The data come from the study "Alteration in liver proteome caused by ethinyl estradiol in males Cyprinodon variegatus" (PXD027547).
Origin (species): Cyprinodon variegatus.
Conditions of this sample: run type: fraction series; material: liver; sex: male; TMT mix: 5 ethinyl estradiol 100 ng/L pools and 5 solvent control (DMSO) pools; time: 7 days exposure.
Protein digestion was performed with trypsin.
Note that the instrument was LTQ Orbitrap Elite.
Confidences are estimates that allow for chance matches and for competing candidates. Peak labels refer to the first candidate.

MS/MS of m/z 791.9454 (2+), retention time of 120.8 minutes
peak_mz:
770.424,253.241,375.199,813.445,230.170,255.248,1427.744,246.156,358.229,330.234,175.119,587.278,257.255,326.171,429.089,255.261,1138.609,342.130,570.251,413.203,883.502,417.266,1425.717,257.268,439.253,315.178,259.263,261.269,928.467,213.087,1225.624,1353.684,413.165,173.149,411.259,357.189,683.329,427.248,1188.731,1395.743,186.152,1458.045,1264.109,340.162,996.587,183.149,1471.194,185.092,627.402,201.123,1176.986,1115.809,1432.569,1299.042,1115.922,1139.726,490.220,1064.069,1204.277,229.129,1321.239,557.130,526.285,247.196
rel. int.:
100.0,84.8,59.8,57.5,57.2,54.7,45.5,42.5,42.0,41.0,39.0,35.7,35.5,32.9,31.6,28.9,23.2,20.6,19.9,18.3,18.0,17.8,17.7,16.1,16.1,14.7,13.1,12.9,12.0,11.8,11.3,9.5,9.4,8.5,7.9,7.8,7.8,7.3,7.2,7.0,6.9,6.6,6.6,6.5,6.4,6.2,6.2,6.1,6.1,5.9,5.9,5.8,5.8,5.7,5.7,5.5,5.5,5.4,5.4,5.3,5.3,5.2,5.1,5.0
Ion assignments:
y1 175.119
int SP 185.092
int PD 213.087
y2-NH3 229.129
cleaved tag 230.170
y2 246.156
int PID 326.171
a1 330.234
int PDE 342.130
y3-H2O 357.189
b1 358.229
y3 375.199
int PDEA 413.165
int SPID 413.203
a2 417.266
b2-H2O 427.248
int PIDI 439.253
y4 490.220
y5-NH3 570.251
y5 587.278
y6-NH3 683.329
b5 770.424
y7 813.445
b6 883.502
y8 928.467
b7 996.587
y10 1138.609
y11 1225.624
Hits: {"[TMT6plex]-QSPIDIIPDEAR": 0.90}
Intensity explained: 59%
Protein match: Carbonic anhydrase (A0A3Q2E7X8)
Position in protein: 29-40
Organism: Cyprinodon variegatus
Stretches of unproven order: P3-I4